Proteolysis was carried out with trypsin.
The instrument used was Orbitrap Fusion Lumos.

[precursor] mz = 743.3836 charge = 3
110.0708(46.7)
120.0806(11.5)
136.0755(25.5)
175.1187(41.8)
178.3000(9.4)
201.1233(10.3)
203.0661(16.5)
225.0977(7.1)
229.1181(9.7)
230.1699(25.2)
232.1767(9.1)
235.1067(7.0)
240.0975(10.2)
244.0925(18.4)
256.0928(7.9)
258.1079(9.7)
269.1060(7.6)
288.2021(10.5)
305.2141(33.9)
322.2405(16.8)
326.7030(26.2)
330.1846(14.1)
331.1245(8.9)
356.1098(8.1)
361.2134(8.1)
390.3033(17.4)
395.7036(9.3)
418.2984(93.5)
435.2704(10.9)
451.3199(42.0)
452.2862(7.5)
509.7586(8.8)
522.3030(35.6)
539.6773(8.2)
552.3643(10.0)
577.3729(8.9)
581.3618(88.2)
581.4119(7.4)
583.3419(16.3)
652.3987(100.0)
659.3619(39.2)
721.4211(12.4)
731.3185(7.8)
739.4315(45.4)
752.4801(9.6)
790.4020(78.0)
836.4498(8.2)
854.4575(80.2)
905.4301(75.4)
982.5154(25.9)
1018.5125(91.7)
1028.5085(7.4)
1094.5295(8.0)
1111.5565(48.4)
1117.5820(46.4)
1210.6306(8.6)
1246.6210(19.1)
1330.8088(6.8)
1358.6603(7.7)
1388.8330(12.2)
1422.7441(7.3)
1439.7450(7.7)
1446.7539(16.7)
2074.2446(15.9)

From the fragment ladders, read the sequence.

Since the precursor at m/z 743.3836 has charge 3+, its neutral mass is 2227.129 Da.

y ladder, starting at 19.018 for water plus a proton, read from the C-terminus:
y1 175.1187: +156.1009 = R
y2 288.2021: +113.0834 = L/I
y3 435.2704: +147.0683 = F
y4 522.3030: +87.0326 = S
y5 659.3619: +137.0589 = H
y6 790.4020: +131.0401 = M
y7 905.4301: +115.0281 = D
y8 1018.5125: +113.0824 = L/I
y9 1117.5820: +99.0695 = V
y10 1246.6210: +129.0390 = E
Step from the last y ion to MH+: 981.52 = a gap, left open

Start at 1.007 (a proton) and follow the b series from the N-terminus:
b1 418.2984: +417.2911 = L/I with the terminal +304.21
b2 581.3618: +163.0634 = Y
b3 652.3987: +71.0369 = A
b4 739.4315: +87.0328 = S
b5 854.4575: +115.0260 = D
b6 982.5154: +128.0579 = Q
b7 1111.5565: +129.0411 = E
b8 1210.6306: +99.0741 = V

The peptide in the match is [TMTpro]-LYASDQEVLDMHSFLR, at 2227.127 Da by calculation. The ladders do not distinguish L from I.

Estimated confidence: secure
Fragment ions:
- immonium H, 110.07
- immonium F, 120.08
- immonium Y, 136.08
- y1+, 175.12
- int EV-CO, 201.12
- int SD, 203.07
- int HS, 225.10
- int EV, 229.12
- int YA, 235.11
- int QE-H2O, 240.10
- int DQ, 244.09
- int QE, 258.11
- int MH, 269.11
- y2+, 288.20
- whole tag, 305.21
- y5++, 330.18
- int SDQ, 331.12
- a1+, 390.30
- y6++, 395.70
- b1+, 418.30
- y3+, 435.27
- y8++, 509.76
- y4+, 522.30
- b2+, 581.36
- b3+, 652.40
- y5+, 659.36
- b4-H2O+, 721.42
- b4+, 739.43
- y6+, 790.40
- b5-H2O+, 836.45
- b5+, 854.46
- y7+, 905.43
- b6+, 982.52
- y8+, 1018.51
- b7-NH3+, 1094.53
- b7+, 1111.56
- y9+, 1117.58
- b8+, 1210.63
- y10+, 1246.62